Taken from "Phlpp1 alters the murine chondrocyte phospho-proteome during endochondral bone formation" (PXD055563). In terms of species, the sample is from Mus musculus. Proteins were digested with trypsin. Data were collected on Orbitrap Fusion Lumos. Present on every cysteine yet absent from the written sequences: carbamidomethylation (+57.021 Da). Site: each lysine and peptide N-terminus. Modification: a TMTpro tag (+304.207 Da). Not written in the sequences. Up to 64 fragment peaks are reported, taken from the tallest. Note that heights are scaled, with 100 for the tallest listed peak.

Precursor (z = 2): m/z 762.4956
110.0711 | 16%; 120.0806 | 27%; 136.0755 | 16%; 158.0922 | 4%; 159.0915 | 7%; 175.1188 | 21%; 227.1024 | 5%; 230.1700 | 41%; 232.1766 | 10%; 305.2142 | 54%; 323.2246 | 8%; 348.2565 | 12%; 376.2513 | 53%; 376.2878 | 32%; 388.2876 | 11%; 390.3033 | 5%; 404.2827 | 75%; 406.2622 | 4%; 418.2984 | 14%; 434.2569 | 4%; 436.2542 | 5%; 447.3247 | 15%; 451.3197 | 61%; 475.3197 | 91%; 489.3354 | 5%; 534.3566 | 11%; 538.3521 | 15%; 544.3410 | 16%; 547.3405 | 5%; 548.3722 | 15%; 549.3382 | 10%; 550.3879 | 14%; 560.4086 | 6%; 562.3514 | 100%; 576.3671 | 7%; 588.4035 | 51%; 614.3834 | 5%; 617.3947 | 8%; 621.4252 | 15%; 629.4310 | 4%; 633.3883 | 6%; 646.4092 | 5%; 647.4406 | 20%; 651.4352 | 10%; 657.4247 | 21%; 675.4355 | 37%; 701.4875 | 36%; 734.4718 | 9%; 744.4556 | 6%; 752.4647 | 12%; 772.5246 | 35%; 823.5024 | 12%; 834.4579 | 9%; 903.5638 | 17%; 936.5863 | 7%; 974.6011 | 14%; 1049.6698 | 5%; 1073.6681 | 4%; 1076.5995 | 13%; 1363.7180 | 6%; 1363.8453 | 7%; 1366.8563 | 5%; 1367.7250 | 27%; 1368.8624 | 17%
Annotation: 451.32: y1, 550.39: y2, 621.43: y3, 752.46: y4, 823.50: y5, 936.59: y6, 1049.67: y7, 376.25: b1, 475.32: b2, 588.40: b3, 701.49: b4, 772.52: b5, 903.56: b6, 974.60: b7, 1073.67: b8, 348.26: a1, 447.32: a2, 560.41: a3, 305.21: intact tag
Possible peptides: {"AVLLAMAVK": 0.99}
Chemical formula: C58[13C]14H128N12[15N]4O16S
Monoisotopic mass: 1522.9766 Da
Error: +0.0 ppm
Cleavages seen: 8 of 8
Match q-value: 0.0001
Source protein: Proteasome assembly chaperone 3 (Psmg3, Q9CZH3)
Location: 94-102
Measured neutral mass: 1522.977 Da
Order not shown by the fragments: none